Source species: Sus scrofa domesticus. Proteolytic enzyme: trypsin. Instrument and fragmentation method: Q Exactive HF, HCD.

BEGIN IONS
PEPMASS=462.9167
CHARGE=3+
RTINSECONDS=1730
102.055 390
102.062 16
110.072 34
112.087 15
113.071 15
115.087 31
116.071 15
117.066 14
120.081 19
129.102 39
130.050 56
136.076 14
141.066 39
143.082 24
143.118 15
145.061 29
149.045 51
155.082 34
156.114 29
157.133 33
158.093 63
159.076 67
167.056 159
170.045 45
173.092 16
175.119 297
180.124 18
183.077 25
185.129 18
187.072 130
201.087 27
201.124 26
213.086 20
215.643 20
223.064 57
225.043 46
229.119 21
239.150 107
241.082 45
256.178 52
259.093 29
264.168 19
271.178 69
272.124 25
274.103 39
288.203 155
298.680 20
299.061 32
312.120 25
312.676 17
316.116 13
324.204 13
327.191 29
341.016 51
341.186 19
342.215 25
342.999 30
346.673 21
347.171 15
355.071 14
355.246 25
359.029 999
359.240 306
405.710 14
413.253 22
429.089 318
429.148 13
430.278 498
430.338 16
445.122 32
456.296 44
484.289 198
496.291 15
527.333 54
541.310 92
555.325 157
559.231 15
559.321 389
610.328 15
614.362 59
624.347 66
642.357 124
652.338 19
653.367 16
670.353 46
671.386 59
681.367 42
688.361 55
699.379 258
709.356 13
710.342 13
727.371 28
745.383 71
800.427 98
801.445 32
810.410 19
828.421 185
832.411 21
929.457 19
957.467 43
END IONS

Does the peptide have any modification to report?
No.

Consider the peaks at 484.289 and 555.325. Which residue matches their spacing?
The gap amounts to 71.036; the matching residue is alanine (A) at residue mass 71.037.

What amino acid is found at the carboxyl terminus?
Arginine, i.e. R.

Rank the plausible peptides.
{"VRVEASGEEAALR": "99%"}

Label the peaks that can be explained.
y4+ = 430.28; E immonium = 102.06; y5+ = 559.32; y3+ = 359.24; y1+ = 175.12; b7+ = 699.38; b4+ = 484.29; b8+ = 828.42; b5+ = 555.33; y2+ = 288.20; internal GE = 187.07; b6+ = 642.36; b2-NH3+ = 239.15; a8+ = 800.43; y5-H2O+ = 541.31; y7+ = 745.38; y2-NH3+ = 271.18; internal AS = 159.08; b6-H2O+ = 624.35; y1-NH3+ = 158.09; a6+ = 614.36; a7+ = 671.39; y6+ = 688.36; a5+ = 527.33; b2+ = 256.18; y6-H2O+ = 670.35; internal EE-H2O = 241.08; a4+ = 456.30; b9+ = 957.47; b7-H2O+ = 681.37; internal SGE = 274.10; internal AS-H2O = 141.07; internal AL-CO = 157.13; internal AA-CO = 115.09; internal EE = 259.09; internal SG = 145.06; y7-H2O+ = 727.37; internal EA = 201.09; internal VE-CO = 201.12; internal EA-H2O = 183.08; internal EAA = 272.12; y3-NH3+ = 342.22; b3+ = 355.25; internal AA = 143.08; y4-NH3+ = 413.25; internal VE = 229.12; y8+ = 832.41; y4++ = 215.64; b8-H2O+ = 810.41; b7-H2O++ = 341.19; y3++ = 180.12; internal AL = 185.13; b6-H2O++ = 312.68; internal EA-CO = 173.09; R-NH3 immonium = 112.09; internal SG-CO = 117.07; b8-H2O++ = 405.71; internal GEE = 316.12

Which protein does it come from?
Obscurin (OBSCN, A0A8W4FKS7), residues 157 to 169; number of other genes with the same peptide: 1.

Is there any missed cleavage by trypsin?
Total missed: 1 (after R2).

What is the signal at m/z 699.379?
Assignment for m/z 699.379: b7+, i.e. the first 7 residues (VRVEASG), charge 1+.